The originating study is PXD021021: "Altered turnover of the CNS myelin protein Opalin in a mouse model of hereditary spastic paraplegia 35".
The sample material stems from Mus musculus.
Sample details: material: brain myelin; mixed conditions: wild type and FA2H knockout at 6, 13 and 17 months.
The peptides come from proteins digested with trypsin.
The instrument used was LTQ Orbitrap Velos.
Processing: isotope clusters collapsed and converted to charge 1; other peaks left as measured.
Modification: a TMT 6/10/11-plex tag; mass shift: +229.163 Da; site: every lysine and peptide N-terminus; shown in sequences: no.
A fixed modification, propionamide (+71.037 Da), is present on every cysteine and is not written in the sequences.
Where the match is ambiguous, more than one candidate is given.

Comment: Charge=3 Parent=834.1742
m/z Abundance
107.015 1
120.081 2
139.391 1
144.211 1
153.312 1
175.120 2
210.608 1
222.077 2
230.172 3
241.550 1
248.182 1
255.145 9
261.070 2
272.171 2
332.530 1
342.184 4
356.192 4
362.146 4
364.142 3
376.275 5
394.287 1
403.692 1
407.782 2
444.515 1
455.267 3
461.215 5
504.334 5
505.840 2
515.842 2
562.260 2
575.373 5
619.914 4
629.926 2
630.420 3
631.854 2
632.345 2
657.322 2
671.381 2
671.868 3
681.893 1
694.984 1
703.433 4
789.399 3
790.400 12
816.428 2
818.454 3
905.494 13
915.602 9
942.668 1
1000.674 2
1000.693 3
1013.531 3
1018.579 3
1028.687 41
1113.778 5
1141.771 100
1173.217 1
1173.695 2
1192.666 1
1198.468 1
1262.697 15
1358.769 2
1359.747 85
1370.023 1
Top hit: KQVTLLPPFLSDQAQK
Conf.: 99%
Mods: only the fixed ones | Precursor error: -1.0 ppm | Share of listed intensity explained: 78% | Bond coverage: 12 of 15 | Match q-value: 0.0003 | Protein: Semaphorin-4D (Sema4d, D3Z3P4) | Position in protein: 45-60 | Organism: Mus musculus | Measured neutral mass: 2499.501 Da | Stretches of unproven order: K1-V3, P8-F9
Peak annotations: 120.081 imm(F) | 230.172 intact tag | 342.184 int(PPF) | 376.275 y1 | 407.782 b3^2 | 455.267 int(LPPF) | 504.334 y2 | 505.840 b5-18^2 | 575.373 y3 | 619.914 b7^2 | 631.854 y9^2 | 657.322 int(PPFLSD) | 671.381 y10-18^2 | 671.868 y10-17^2 | 703.433 y4 | 818.454 y5 | 905.494 y6 | 915.602 b4 | 1000.693 a5 | 1018.579 y7 | 1028.687 b5 | 1113.778 a6 | 1141.771 b6 | 1262.697 y9 | 1359.747 y10